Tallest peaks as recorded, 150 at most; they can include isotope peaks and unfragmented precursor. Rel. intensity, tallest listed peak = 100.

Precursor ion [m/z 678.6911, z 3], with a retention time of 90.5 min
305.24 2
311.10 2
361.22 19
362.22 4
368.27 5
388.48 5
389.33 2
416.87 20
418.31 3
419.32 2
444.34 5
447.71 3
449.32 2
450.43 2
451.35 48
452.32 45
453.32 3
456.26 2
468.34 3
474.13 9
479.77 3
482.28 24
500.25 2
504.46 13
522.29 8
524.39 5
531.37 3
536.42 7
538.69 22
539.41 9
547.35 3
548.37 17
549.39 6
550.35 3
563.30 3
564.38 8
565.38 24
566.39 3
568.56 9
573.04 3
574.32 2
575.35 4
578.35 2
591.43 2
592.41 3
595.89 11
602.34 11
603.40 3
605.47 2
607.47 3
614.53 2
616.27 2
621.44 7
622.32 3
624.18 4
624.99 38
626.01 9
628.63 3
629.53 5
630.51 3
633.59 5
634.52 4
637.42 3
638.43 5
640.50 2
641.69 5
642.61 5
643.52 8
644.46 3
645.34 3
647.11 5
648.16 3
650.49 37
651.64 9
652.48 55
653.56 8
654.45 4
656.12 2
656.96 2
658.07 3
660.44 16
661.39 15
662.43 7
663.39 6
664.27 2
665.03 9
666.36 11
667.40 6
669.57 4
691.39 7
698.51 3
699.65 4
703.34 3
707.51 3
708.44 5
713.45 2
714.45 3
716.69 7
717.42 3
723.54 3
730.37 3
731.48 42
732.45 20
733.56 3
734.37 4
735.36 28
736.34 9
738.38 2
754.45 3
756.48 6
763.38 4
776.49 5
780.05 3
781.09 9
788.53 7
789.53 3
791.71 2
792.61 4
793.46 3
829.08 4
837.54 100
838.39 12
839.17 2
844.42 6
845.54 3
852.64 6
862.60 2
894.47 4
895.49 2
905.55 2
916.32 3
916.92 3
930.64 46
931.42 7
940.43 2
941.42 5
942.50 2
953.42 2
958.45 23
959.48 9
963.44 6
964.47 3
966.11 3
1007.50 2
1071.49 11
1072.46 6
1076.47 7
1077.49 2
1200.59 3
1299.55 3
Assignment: [TMTpro]-GC[Carbamidomethyl]VNPMINIEQLWR
Confidence in the match: 99%
Modified residues: a TMTpro tag on the N-terminus and carbamidomethylation on C2
Elemental formula: C83[13C]7H145N23[15N]2O24S2
Calculated monoisotopic mass: 2033.0511 Da
Precursor mass error: +0.2 ppm
Cleavages seen: 11 of 13
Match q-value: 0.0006
From protein: Cleavage stimulation factor subunit 3 (CSTF3, Q12996)
Position in protein: 175-188
Organism: Homo sapiens
Ion assignments: y2 361.22; b5^2+ 416.87; y3 474.13; b6^2+ 482.28; b2 522.29; b7^2+ 538.69; b8^2+ 595.89; y4 602.34; b9-18^2+ 643.52; y10^2+ 650.49; b9^2+ 652.48; y5 731.48; y5 isotope 732.45; b4 735.36; b4 isotope 736.34; b11^2+ 781.09; b12^2+ 837.54; y6 844.42; y6 isotope 845.54; b13^2+ 930.64; y7 958.45; y7 isotope 959.48; b6 963.44; b6 isotope 964.47; y8 1071.49; y8 isotope 1072.46; b7 1076.47; b7 isotope 1077.49

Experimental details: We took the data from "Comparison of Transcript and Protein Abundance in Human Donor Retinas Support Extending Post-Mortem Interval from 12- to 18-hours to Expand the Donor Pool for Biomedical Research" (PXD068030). This one is from Homo sapiens. Experimental condition: material: retina (macular punch inferior to fovea); mixed in multiplex: post-mortem interval 12 h and 18 h, 7 donors; fraction: high pH fraction 31% acetonitrile. The digestion used trypsin. Spectra were acquired by CID fragmentation; the instrument was Orbitrap Eclipse. Fragments were measured at unit resolution, so match them within 0.5 m/z.